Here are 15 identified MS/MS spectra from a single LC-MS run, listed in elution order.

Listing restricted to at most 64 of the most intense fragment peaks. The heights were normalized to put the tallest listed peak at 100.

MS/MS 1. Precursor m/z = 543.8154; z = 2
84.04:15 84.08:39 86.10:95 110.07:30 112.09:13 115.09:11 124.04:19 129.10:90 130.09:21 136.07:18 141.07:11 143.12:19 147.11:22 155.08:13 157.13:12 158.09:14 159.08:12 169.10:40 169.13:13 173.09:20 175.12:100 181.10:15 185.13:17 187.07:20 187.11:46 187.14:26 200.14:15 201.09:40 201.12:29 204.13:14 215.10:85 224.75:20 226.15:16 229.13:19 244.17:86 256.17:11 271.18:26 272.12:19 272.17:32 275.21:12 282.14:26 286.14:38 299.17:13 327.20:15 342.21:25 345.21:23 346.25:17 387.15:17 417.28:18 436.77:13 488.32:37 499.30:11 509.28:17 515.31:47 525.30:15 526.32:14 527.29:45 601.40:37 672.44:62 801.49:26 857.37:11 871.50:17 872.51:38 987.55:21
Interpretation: VDAEAIAAAKK (very high)
Chemical formula: C47H83N13O16
Backbone bonds with an ion: 10 of 10
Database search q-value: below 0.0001
Protein's organism: Streptomyces peucetius
Peak annotations: {"147.11": "y1+", "275.21": "y2+", "346.25": "y3+", "417.28": "y4+", "488.32": "y5+", "601.40": "y6+", "672.44": "y7+", "801.49": "y8+", "872.51": "y9+", "436.77": "y9++", "987.55": "y10+", "215.10": "b2+", "286.14": "b3+", "129.10": "y1-H2O+", "130.09": "y1-NH3+", "187.11": "a2+", "256.17": "AIA internal", "271.18": "AAK internal", "272.12": "AEA internal", "327.20": "AIAA internal", "342.21": "AAAK internal", "387.15": "DAEA internal", "84.04": "immonium E-H2O", "84.08": "immonium K-NH3", "86.10": "immonium L/I"}

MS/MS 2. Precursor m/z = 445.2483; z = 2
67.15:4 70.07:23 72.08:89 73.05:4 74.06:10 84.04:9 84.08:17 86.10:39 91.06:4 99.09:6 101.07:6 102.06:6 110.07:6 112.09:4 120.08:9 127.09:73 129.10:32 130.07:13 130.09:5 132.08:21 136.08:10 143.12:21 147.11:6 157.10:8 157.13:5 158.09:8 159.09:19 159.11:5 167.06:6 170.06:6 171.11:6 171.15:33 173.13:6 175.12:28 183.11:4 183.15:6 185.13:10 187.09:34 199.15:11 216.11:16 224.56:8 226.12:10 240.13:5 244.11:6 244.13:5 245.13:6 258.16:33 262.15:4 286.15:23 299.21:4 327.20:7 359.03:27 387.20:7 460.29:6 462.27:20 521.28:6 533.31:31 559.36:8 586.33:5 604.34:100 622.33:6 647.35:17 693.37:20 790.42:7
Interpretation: VWAATVSR (very high)
Chemical formula: C40H64N12O11
Backbone bonds with an ion: 6 of 7
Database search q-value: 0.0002
Peak annotations: {"175.12": "y1+", "262.15": "y2+", "462.27": "y4+", "533.31": "y5+", "604.34": "y6+", "790.42": "y7+", "286.15": "b2+", "158.09": "y1-NH3+", "245.13": "y2-NH3+", "586.33": "y6-H2O+", "387.20": "y7-NH3++", "258.16": "a2+", "226.12": "AAT-H2O internal", "244.13": "AAT internal", "72.08": "immonium V", "74.06": "immonium T", "112.09": "immonium R-NH3", "159.09": "immonium W"}

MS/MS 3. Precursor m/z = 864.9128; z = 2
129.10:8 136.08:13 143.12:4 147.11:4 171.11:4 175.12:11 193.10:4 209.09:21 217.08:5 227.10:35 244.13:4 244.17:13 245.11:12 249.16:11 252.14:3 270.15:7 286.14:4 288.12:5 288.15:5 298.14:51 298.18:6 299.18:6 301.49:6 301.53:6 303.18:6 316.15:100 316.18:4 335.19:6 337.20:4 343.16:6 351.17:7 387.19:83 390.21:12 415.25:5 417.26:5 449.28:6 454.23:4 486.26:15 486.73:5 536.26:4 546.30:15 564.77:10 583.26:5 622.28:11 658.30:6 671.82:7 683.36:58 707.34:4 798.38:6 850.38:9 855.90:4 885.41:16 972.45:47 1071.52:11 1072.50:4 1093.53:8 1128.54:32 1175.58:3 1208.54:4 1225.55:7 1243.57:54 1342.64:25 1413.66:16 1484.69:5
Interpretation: [Acetyl]-TTAAVDGVSSDHGVSGAR (very high)
Chemical formula: C69H113N23O29
Backbone bonds with an ion: 14 of 17
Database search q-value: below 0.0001
Peak annotations: {"175.12": "y1+", "303.18": "y3+", "390.21": "y4+", "546.30": "y6+", "683.36": "y7+", "798.38": "y8+", "885.41": "y9+", "972.45": "y10+", "486.73": "y10++", "1071.52": "y11+", "536.26": "y11++", "1128.54": "y12+", "564.77": "y12++", "1243.57": "y13+", "622.28": "y13++", "1342.64": "y14+", "671.82": "y14++", "1413.66": "y15+", "707.34": "y15++", "245.11": "b2+", "316.15": "b3+", "387.19": "b4+", "486.26": "b5+", "658.30": "b7+", "1225.55": "y13-H2O+", "227.10": "b2-H2O+", "298.14": "b3-H2O+", "583.26": "b6-H2O+", "288.15": "a3+", "855.90": "p-H2O++", "143.12": "AV-CO internal", "171.11": "AV internal", "244.13": "TAA internal", "286.14": "AVD internal", "343.16": "AVDG internal"}

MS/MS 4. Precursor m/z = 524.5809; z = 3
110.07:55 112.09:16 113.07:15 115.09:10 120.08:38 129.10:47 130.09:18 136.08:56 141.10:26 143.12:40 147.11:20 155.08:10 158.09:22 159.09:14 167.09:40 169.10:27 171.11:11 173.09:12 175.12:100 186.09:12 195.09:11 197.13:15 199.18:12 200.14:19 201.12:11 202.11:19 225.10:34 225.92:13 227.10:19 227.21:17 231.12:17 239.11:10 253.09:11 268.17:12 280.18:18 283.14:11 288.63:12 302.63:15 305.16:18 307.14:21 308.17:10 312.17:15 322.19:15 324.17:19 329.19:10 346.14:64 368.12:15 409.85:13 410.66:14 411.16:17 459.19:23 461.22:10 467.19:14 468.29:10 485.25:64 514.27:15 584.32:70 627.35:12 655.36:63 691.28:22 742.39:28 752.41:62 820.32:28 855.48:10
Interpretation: SHVHDDEPAVYFR (very high)
Chemical formula: C70H98N20O22
Backbone bonds with an ion: 11 of 12
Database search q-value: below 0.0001
Peak annotations: {"175.12": "y1+", "322.19": "y2+", "485.25": "y3+", "584.32": "y4+", "655.36": "y5+", "752.41": "y6+", "225.10": "b2+", "324.17": "b3+", "461.22": "b4+", "231.12": "b4++", "288.63": "b5++", "691.28": "b6+", "346.14": "b6++", "820.32": "b7+", "410.66": "b7++", "459.19": "b8++", "158.09": "y1-NH3+", "305.16": "y2-NH3+", "141.10": "PA-CO internal", "143.12": "AV-CO internal", "169.10": "PA internal", "171.11": "AV internal", "227.10": "EP internal", "253.09": "HD internal", "268.17": "PAV internal", "368.12": "HDD internal", "467.19": "VHDD internal", "110.07": "immonium H", "112.09": "immonium R-NH3", "120.08": "immonium F", "136.08": "immonium Y"}

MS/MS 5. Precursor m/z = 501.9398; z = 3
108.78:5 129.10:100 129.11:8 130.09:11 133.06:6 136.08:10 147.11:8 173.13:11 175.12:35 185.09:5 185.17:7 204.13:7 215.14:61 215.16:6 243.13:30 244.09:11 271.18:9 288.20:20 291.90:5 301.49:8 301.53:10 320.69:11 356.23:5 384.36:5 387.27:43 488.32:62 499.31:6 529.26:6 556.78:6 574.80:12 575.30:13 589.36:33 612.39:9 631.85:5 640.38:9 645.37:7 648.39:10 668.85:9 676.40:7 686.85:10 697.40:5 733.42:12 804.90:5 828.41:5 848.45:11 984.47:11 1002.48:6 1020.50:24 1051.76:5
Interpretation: IELKGDDGSTTVLR (very high)
Chemical formula: C63H110N18O24
Backbone bonds with an ion: 12 of 13
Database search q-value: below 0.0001
Protein's organism: Streptomyces peucetius
Peak annotations: {"175.12": "y1+", "288.20": "y2+", "387.27": "y3+", "488.32": "y4+", "589.36": "y5+", "676.40": "y6+", "733.42": "y7+", "848.45": "y8+", "1020.50": "y10+", "574.80": "y11++", "243.13": "b2+", "271.18": "b5++", "828.41": "b8+", "1002.48": "y10-H2O+", "686.85": "y13-H2O++", "215.14": "a2+", "129.11": "immonium R", "575.30": "y11++ isotope"}

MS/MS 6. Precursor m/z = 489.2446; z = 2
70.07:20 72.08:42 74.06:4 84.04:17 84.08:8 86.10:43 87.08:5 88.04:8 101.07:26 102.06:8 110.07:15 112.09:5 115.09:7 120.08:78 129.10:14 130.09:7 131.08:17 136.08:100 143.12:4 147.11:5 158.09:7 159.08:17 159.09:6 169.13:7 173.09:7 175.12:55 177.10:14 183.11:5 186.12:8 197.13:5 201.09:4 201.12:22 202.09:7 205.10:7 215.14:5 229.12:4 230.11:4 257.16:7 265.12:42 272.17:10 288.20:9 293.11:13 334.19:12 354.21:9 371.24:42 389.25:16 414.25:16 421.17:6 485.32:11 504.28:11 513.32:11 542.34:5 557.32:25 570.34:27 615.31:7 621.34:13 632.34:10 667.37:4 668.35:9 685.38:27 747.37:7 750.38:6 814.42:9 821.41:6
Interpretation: YEQWPVR (very high)
Chemical formula: C46H64N12O12
Backbone bonds with an ion: 5 of 6
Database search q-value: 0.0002
Peak annotations: {"175.12": "y1+", "371.24": "y3+", "557.32": "y4+", "685.38": "y5+", "814.42": "y6+", "293.11": "b2+", "421.17": "b3+", "158.09": "y1-NH3+", "257.16": "y2-NH3+", "354.21": "y3-NH3+", "668.35": "y5-NH3+", "265.12": "a2+", "169.13": "PV-CO internal", "197.13": "PV internal", "70.07": "immonium P", "72.08": "immonium V", "84.04": "immonium E-H2O", "101.07": "immonium Q", "102.06": "immonium E", "112.09": "immonium R-NH3", "136.08": "immonium Y", "159.09": "immonium W"}
Likely also present: RVTGVGFDQDTLR/3 at m/z 488.59, with y2+ 288.20, y3+ 389.25, b4+ 414.25, y4+ 504.28, b5+ 513.32, b6+ 570.34, y5+ 632.34, y6+ 747.37

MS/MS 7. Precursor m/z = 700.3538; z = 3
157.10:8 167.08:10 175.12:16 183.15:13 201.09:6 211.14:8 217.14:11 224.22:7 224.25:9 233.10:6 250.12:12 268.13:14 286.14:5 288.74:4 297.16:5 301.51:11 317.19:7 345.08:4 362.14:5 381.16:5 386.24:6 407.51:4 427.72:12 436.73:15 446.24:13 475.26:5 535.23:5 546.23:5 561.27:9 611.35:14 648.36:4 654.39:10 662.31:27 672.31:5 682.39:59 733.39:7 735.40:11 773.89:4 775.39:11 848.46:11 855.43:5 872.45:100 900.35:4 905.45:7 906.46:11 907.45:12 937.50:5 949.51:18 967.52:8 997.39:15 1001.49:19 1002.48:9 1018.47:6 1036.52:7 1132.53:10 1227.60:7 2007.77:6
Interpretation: KATAPAGAPTTMEPLTDEAAR (high)
Chemical formula: C88H147N25O32S
Backbone bonds with an ion: 9 of 20
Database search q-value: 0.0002
Peak annotations: {"175.12": "y1+", "317.19": "y3+", "446.24": "y4+", "561.27": "y5+", "662.31": "y6+", "775.39": "y7+", "872.45": "y8+", "436.73": "y8++", "1001.49": "y9+", "1132.53": "y10+", "967.52": "b11+", "1227.60": "b13+", "855.43": "y8-NH3+", "427.72": "y8-H2O++", "848.46": "b10-H2O+", "949.51": "b11-H2O+", "475.26": "b11-H2O++", "183.15": "PL-CO internal", "201.09": "EA internal", "211.14": "PL internal", "233.10": "TM internal", "297.16": "APAG internal", "362.14": "TME internal"}

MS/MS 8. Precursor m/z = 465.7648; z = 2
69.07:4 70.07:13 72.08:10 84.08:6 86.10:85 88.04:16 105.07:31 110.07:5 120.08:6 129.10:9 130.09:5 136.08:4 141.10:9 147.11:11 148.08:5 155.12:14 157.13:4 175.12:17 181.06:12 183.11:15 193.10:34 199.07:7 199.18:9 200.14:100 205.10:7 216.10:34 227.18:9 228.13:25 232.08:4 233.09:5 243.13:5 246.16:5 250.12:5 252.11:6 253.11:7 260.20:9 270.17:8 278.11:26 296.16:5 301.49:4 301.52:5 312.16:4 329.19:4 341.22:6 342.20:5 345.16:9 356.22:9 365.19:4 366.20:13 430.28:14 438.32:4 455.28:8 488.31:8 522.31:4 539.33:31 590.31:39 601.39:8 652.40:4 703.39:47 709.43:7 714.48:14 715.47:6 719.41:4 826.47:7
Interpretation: NIIC[Carbamidomethyl]ALAR (very high)
Chemical formula: C39H71N13O11S
Backbone bonds with an ion: 5 of 7
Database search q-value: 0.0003
Peak annotations: {"175.12": "y1+", "246.16": "y2+", "430.28": "y4+", "590.31": "y5+", "703.39": "y6+", "228.13": "b2+", "341.22": "b3+", "200.14": "a2+", "345.16": "IC[Carbamidomethyl]A internal", "86.10": "immonium L/I"}

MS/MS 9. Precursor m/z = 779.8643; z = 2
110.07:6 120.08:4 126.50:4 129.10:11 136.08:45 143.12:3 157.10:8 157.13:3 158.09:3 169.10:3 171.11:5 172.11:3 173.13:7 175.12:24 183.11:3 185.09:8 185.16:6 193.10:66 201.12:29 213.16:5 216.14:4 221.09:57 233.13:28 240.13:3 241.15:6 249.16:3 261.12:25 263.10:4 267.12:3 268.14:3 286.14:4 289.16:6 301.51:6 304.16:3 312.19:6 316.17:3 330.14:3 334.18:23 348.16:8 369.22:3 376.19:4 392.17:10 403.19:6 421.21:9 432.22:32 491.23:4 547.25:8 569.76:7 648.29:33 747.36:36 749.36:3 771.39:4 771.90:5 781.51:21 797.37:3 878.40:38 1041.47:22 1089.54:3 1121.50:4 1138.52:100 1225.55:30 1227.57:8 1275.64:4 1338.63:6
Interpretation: GYLSPYMVTDQER (very high)
Chemical formula: C68H103N17O23S
Backbone bonds with an ion: 11 of 12
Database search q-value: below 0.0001
Protein's organism: Streptomyces peucetius
Peak annotations: {"175.12": "y1+", "304.16": "y2+", "432.22": "y3+", "547.25": "y4+", "648.29": "y5+", "747.36": "y6+", "878.40": "y7+", "1041.47": "y8+", "1138.52": "y9+", "569.76": "y9++", "1225.55": "y10+", "1338.63": "y11+", "221.09": "b2+", "334.18": "b3+", "421.21": "b4+", "158.09": "y1-NH3+", "1121.50": "y9-NH3+", "316.17": "b3-H2O+", "403.19": "b4-H2O+", "193.10": "a2+", "157.10": "SP-CO internal", "173.13": "LS-CO internal", "183.11": "LS-H2O internal", "185.09": "SP internal", "201.12": "LS internal", "233.13": "PY-CO internal", "261.12": "PY internal", "330.14": "SPY-H2O internal", "348.16": "SPY internal", "392.17": "PYM internal", "491.23": "PYMV internal", "136.08": "immonium Y"}

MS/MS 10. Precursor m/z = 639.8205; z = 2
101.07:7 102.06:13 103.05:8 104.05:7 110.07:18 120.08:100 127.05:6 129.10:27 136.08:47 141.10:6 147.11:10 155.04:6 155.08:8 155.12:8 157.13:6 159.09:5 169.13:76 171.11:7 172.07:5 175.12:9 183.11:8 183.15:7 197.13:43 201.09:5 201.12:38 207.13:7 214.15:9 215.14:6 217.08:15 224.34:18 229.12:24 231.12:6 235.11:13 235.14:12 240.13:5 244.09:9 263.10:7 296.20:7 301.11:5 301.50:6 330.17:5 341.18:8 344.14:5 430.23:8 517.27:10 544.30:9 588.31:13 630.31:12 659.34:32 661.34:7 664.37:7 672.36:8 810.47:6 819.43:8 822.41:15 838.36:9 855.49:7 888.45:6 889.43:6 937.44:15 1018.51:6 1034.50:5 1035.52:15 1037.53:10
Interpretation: DLLDYAAGGVER (very high)
Chemical formula: C55H87N15O20
Backbone bonds with an ion: 7 of 11
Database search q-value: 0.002
Protein's organism: Streptomyces peucetius
Peak annotations: {"175.12": "y1+", "517.27": "y5+", "588.31": "y6+", "659.34": "y7+", "822.41": "y8+", "937.44": "y9+", "229.12": "b2+", "201.12": "a2+", "102.06": "immonium E", "136.08": "immonium Y"}

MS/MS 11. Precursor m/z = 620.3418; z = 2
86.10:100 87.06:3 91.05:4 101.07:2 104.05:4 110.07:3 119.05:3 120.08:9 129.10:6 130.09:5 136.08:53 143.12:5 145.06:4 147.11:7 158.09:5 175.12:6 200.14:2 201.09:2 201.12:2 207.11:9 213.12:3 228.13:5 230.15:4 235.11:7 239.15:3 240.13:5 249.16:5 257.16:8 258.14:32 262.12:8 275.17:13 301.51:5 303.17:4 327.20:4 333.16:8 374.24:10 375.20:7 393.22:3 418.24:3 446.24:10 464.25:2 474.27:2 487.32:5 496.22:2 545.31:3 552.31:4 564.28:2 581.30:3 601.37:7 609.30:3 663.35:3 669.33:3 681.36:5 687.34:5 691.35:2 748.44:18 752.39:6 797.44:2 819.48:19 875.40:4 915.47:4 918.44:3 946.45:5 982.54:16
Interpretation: SGIYAFNLVQK (very high)
Chemical formula: C58H90N14O16
Backbone bonds with an ion: 9 of 10
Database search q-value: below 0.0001
Peak annotations: {"147.11": "y1+", "275.17": "y2+", "374.24": "y3+", "487.32": "y4+", "601.37": "y5+", "748.44": "y6+", "819.48": "y7+", "982.54": "y8+", "145.06": "b2+", "258.14": "b3+", "129.10": "y1-H2O+", "130.09": "y1-NH3+", "257.16": "y2-H2O+", "240.13": "b3-H2O+", "230.15": "a3+", "200.14": "NL-CO internal", "207.11": "YA-CO internal", "228.13": "NL internal", "235.11": "YA internal", "262.12": "FN internal", "327.20": "NLV internal", "333.16": "AFN internal", "375.20": "FNL internal", "446.24": "AFNL internal", "474.27": "FNLV internal", "496.22": "YAFN internal", "86.10": "immonium L/I", "87.06": "immonium N", "101.07": "immonium Q", "120.08": "immonium F", "136.08": "immonium Y"}

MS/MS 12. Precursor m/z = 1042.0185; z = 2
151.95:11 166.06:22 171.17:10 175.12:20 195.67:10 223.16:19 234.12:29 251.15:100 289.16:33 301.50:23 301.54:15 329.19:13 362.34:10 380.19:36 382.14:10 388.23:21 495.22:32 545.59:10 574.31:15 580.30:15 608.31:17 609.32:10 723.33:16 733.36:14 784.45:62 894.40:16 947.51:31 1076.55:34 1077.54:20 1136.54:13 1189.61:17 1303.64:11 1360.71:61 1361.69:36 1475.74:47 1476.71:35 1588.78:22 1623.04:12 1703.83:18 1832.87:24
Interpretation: LHEDIDGNIEYPLWVGGR (very high)
Chemical formula: C94H139N25O29
Backbone bonds with an ion: 13 of 17
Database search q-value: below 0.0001
Protein's organism: Streptomyces peucetius
Peak annotations: {"175.12": "y1+", "289.16": "y3+", "388.23": "y4+", "574.31": "y5+", "784.45": "y7+", "947.51": "y8+", "1076.55": "y9+", "1360.71": "y12+", "1475.74": "y13+", "1703.83": "y15+", "1832.87": "y16+", "251.15": "b2+", "380.19": "b3+", "495.22": "b4+", "608.31": "b5+", "723.33": "b6+", "894.40": "b8+", "223.16": "a2+", "382.14": "HED internal"}

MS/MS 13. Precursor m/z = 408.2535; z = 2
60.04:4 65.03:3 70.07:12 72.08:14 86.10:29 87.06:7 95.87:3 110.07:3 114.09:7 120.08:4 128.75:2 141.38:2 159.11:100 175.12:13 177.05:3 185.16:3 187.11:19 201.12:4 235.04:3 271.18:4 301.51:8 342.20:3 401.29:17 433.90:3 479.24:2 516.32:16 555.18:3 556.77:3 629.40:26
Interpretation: SVLDLLR (high)
Chemical formula: C36H66N10O11
Backbone bonds with an ion: 4 of 6
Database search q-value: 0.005
Peak annotations: {"175.12": "y1+", "401.29": "y3+", "516.32": "y4+", "629.40": "y5+", "187.11": "b2+", "271.18": "y2-NH3+", "60.04": "a1+", "159.11": "a2+", "342.20": "LDL internal", "72.08": "immonium V", "86.10": "immonium L/I"}

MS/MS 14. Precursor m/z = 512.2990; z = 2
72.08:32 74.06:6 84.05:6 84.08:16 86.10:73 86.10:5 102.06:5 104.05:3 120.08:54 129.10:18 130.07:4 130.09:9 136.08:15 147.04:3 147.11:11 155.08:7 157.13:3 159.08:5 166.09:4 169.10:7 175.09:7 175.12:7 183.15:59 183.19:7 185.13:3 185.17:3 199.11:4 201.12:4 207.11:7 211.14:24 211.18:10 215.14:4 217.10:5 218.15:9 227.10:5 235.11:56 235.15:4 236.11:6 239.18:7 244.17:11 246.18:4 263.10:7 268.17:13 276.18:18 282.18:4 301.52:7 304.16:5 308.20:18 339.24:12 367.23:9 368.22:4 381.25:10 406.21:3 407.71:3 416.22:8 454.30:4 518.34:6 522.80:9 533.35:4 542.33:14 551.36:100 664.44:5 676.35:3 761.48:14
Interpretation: DFPLPPLPK (very high)
Chemical formula: C51H78N10O12
Backbone bonds with an ion: 6 of 8
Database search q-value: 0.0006
Protein's organism: Streptomyces peucetius
Peak annotations: {"147.11": "y1+", "244.17": "y2+", "454.30": "y4+", "551.36": "y5+", "276.18": "y5++", "664.44": "y6+", "381.25": "y7++", "263.10": "b2+", "129.10": "y1-H2O+", "130.09": "y1-NH3+", "339.24": "y3-H2O+", "235.11": "a2+", "183.15": "PL-CO internal", "211.14": "PL internal", "308.20": "PLP internal", "518.34": "PLPPL internal", "84.08": "immonium K-NH3", "86.10": "immonium L/I", "120.08": "immonium F"}

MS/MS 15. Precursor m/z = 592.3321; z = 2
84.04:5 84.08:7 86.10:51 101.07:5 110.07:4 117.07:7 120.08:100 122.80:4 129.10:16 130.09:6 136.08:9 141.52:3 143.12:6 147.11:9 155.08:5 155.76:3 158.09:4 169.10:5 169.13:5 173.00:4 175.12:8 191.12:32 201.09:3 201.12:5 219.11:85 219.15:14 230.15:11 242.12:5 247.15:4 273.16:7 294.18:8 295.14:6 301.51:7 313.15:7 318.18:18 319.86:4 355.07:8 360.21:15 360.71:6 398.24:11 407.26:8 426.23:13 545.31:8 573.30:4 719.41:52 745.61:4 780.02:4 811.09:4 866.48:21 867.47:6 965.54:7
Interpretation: FAVFPGSALFK (very high)
Chemical formula: C60H86N12O13
Backbone bonds with an ion: 6 of 10
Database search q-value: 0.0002
Peak annotations: {"147.11": "y1+", "294.18": "y2+", "407.26": "y3+", "719.41": "y7+", "360.21": "y7++", "866.48": "y8+", "965.54": "y9+", "219.11": "b2+", "318.18": "b3+", "129.10": "y1-H2O+", "130.09": "y1-NH3+", "191.12": "a2+", "155.08": "PG internal", "219.15": "VF-CO internal", "242.12": "PGS internal", "247.15": "VF internal", "313.15": "PGSA internal", "426.23": "PGSAL internal", "573.30": "PGSALF internal", "84.08": "immonium K-NH3", "86.10": "immonium L/I", "120.08": "immonium F"}

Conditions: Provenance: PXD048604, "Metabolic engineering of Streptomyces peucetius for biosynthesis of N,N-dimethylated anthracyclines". The sample originates from Streptomyces peucetius subsp. caesius. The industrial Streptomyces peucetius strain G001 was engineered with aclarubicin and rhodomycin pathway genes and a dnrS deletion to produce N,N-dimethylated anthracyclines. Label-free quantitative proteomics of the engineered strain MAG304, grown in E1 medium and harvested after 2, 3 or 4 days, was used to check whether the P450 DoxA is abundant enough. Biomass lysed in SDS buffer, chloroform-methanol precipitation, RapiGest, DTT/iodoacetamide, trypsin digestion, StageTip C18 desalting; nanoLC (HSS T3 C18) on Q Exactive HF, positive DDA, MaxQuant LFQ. The peptides come from proteins digested with trypsin. Setup: Q Exactive HF, HCD.